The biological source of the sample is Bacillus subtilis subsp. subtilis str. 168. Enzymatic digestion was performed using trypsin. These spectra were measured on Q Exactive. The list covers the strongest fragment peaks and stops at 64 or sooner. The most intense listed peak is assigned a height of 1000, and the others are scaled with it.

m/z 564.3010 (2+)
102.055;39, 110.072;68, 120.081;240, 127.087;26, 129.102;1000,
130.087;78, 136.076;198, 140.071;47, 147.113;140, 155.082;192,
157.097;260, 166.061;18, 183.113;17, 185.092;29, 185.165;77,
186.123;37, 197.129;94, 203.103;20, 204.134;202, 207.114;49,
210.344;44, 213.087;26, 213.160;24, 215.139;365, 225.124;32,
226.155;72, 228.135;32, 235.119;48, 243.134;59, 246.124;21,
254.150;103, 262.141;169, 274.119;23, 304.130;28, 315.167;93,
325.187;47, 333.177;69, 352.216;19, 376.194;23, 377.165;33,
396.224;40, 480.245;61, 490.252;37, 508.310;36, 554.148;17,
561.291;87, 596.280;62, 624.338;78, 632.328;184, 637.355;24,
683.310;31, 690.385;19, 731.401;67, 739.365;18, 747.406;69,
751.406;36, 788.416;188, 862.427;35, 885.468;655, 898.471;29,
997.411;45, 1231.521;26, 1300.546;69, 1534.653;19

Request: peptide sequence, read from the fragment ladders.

The uncharged mass of the precursor at m/z 564.3010 (2+) is 1126.587 Da.

y ladder from the C-terminus, baseline water + proton = 19.018:
y1 147.113: +128.095 = K
y2 262.141: +115.028 = D
y3 377.165: +115.024 = tentatively D
y4 490.252: +113.087 = L/I
y5 561.291: +71.039 = A
y6 632.328: +71.037 = A
y7 731.401: +99.073 = V
y8 788.416: +57.015 = G
y9 885.468: +97.052 = P
From the last y ion to the whole peptide (MH+): 242.13 = a gap consistent with E + L/I, or K + N

The steps fix {242.13}PGVAAL{115.024}DK, where a mass stands for residues that they leave open. I and L are not distinguished.

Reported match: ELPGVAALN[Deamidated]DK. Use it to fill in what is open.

Gap 242.13 -> EL (242.127)
Gap 115.024 -> N[Deamidated] (115.027)
Whole peptide: calculated 1126.587 Da, measured 1126.587.

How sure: 99%
Interpreted peaks:
147.113 y1
262.141 y2
377.165 y3
490.252 y4
561.291 y5
632.328 y6
731.401 y7
788.416 y8
885.468 y9
243.134 b2
129.102 y1-H2O
130.087 y1-NH3
225.124 b2-H2O
102.055 a1
215.139 a2
228.135 internal GVA
254.150 internal PGV
325.187 internal PGVA
396.224 internal PGVAA